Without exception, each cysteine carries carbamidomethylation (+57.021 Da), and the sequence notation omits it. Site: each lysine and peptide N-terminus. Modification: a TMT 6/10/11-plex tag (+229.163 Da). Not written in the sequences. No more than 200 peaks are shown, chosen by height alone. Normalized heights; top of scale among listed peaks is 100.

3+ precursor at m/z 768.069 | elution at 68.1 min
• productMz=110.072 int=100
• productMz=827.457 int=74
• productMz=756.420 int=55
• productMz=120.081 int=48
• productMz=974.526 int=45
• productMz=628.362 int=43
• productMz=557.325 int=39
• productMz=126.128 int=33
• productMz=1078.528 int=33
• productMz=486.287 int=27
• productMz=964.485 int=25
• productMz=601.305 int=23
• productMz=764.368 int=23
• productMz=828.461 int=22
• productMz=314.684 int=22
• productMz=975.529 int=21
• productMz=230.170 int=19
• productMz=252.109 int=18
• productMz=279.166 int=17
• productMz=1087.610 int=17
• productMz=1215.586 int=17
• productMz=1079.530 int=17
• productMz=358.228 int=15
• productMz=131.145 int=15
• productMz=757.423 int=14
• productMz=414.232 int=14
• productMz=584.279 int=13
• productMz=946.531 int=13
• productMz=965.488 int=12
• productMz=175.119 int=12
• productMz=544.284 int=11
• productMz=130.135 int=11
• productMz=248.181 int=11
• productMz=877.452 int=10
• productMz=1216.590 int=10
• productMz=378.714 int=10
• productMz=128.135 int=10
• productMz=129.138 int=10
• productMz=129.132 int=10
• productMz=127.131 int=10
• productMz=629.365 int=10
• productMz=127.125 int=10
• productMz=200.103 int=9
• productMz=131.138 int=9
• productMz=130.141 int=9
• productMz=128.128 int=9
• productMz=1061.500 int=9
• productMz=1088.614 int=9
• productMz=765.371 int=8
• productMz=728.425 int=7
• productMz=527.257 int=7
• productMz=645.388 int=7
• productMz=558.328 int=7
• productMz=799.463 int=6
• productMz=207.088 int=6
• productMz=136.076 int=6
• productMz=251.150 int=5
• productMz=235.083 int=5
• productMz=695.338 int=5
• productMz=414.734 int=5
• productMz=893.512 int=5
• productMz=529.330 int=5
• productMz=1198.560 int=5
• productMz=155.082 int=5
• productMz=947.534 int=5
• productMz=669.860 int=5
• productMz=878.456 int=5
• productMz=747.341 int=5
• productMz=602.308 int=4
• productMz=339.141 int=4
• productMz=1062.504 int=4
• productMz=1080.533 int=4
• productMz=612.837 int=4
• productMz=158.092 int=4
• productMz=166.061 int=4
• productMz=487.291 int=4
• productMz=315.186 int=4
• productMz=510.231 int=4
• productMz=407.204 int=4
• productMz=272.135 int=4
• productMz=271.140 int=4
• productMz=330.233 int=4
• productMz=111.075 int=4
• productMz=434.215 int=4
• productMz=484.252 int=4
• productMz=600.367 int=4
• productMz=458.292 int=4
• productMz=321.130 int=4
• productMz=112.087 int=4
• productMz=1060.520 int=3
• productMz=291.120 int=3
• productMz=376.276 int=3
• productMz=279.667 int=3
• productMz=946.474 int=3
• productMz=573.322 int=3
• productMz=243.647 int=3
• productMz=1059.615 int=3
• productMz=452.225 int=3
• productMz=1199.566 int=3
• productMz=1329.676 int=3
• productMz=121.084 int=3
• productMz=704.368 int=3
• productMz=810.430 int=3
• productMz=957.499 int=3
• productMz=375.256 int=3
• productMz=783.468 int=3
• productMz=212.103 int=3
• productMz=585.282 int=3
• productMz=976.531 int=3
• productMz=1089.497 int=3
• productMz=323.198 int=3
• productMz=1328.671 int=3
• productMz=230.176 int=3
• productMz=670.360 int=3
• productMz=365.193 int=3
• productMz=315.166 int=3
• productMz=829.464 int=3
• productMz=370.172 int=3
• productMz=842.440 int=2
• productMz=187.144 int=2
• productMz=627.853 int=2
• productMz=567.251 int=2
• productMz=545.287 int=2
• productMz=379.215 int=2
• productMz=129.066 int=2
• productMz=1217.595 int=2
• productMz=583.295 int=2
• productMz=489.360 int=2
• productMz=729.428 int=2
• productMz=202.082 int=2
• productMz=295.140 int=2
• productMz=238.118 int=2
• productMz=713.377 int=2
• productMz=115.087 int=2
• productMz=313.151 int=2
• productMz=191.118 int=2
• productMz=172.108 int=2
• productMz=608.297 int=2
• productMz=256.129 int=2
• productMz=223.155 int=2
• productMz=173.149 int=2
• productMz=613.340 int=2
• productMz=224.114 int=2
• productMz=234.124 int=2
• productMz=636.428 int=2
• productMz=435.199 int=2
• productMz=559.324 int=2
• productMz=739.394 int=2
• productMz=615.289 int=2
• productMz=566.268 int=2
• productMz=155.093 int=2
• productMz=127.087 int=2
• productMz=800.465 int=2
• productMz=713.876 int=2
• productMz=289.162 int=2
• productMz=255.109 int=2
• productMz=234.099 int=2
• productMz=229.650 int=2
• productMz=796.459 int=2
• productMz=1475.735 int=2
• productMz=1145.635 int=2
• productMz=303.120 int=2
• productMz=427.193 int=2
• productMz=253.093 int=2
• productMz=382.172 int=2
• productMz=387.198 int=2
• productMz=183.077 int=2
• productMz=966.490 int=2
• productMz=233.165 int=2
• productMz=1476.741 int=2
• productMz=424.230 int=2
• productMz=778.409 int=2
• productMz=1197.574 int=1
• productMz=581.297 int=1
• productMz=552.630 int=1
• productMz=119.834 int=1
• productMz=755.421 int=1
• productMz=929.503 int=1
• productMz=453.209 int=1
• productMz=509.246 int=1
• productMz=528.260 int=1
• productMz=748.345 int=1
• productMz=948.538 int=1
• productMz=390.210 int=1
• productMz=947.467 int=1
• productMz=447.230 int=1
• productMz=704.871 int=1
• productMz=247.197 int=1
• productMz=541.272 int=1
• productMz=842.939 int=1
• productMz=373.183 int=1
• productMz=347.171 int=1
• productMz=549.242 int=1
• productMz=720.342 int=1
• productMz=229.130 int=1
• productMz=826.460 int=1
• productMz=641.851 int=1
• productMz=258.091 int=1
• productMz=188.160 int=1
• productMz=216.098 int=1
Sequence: QQAAQAFIHNSLYGPGTNR
Conf.: 0.99
Other candidates: none
Calculated monoisotopic mass: 2301.1817 Da
Matched intensity: 83%
Stretches of unproven order: none
Peak annotations:
| m/z | ion |
|---|---|
| 175.119 | y1 |
| 289.162 | y2 |
| 390.210 | y3 |
| 447.230 | y4 |
| 544.284 | y5 |
| 601.305 | y6 |
| 764.368 | y7 |
| 877.452 | y8 |
| 964.485 | y9 |
| 1078.528 | y10 |
| 1215.586 | y11 |
| 608.297 | y11^2 |
| 1328.671 | y12 |
| 1475.735 | y13 |
| 358.228 | b1 |
| 486.287 | b2 |
| 557.325 | b3 |
| 628.362 | b4 |
| 756.420 | b5 |
| 827.457 | b6 |
| 974.526 | b7 |
| 1087.610 | b8 |
| 612.837 | b9^2 |
| 669.860 | b10^2 |
| 713.377 | b11^2 |
| 158.092 | y1-17 |
| 272.135 | y2-17 |
| 373.183 | y3-17 |
| 527.257 | y5-17 |
| 583.295 | y6-18 |
| 584.279 | y6-17 |
| 747.341 | y7-17 |
| 946.474 | y9-18 |
| 1060.520 | y10-18 |
| 1061.500 | y10-17 |
| 1197.574 | y11-18 |
| 1198.560 | y11-17 |
| 739.394 | b5-17 |
| 810.430 | b6-17 |
| 957.499 | b7-17 |
| 704.368 | b11-18^2 |
| 842.440 | b13-18^2 |
| 330.233 | a1 |
| 458.292 | a2 |
| 529.330 | a3 |
| 600.367 | a4 |
| 728.425 | a5 |
| 799.463 | a6 |
| 946.531 | a7 |
| 1059.615 | a8 |
| 127.087 | internal GP-28 |
| 155.082 | internal GP |
| 172.108 | internal QA-28 |
| 200.103 | internal QA |
| 202.082 | internal NS |
| 212.103 | internal GPG |
| 216.098 | internal TN |
| 223.155 | internal IH-28 |
| 224.114 | internal HN-28 |
| 238.118 | internal PGT-18 |
| 251.150 | internal IH |
| 252.109 | internal HN |
| 256.129 | internal PGT |
| 271.140 | internal QAA |
| 313.151 | internal GPGT |
| 315.166 | internal NSL |
| 321.130 | internal HNS-18 |
| 339.141 | internal HNS |
| 347.171 | internal QAF |
| 365.193 | internal IHN |
| 370.172 | internal PGTN |
| 452.225 | internal IHNS |
| 110.072 | Imm-H |
| 112.087 | Imm-R-17 |
| 120.081 | Imm-F |
| 136.076 | Imm-Y |
| 230.170 | tag ion |
| 126.128 | reporter ion |
| 127.125 | reporter ion |
| 127.131 | reporter ion |
| 128.128 | reporter ion |
| 128.135 | reporter ion |
| 129.132 | reporter ion |
| 129.138 | reporter ion |
| 130.135 | reporter ion |
| 130.141 | reporter ion |
| 131.138 | reporter ion |
| 131.145 | reporter ion |
| 111.075 | Imm-H M+1 |
| 121.084 | Imm-F M+1 |
| 487.291 | b2 M+1 |
| 528.260 | y5-17 M+1 |
| 545.287 | y5 M+1 |
| 558.328 | b3 M+1 |
| 585.282 | y6-17 M+1 |
| 602.308 | y6 M+1 |
| 613.340 | b9^2 M+1 |
| 629.365 | b4 M+1 |
| 670.360 | b10^2 M+1 |
| 704.871 | b11-18^2 M+1 |
| 713.876 | b11^2 M+1 |
| 729.428 | a5 M+1 |
| 748.345 | y7-17 M+1 |
| 757.423 | b5 M+1 |
| 765.371 | y7 M+1 |
| 800.465 | a6 M+1 |
| 828.461 | b6 M+1 |
| 829.464 | b6 M+2 |
| 842.939 | b13-18^2 M+1 |
| 878.456 | y8 M+1 |
| 947.534 | a7 M+1 |
| 948.538 | a7 M+2 |
| 965.488 | y9 M+1 |
| 966.490 | y9 M+2 |
| 975.529 | b7 M+1 |
| 976.531 | b7 M+2 |
| 1062.504 | y10-17 M+1 |
| 1079.530 | y10 M+1 |
| 1080.533 | y10 M+2 |
| 1088.614 | b8 M+1 |
| 1199.566 | y11-17 M+1 |
| 1216.590 | y11 M+1 |
| 1217.595 | y11 M+2 |
| 1329.676 | y12 M+1 |
| 1476.741 | y13 M+1 |

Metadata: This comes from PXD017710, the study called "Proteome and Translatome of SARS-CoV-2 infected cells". Organism(s): Homo sapiens. Methanol/chloroform precipitation, urea lysis, LysC/trypsin digestion, C18 SepPak desalting, TMT labelling, pooling, high-pH reversed-phase fractionation (8 fractions); Q Exactive HF. Experimental condition: run type: fraction series; material: cells; fraction: 8. enzyme=trypsin. Measured on Q Exactive HF (HCD).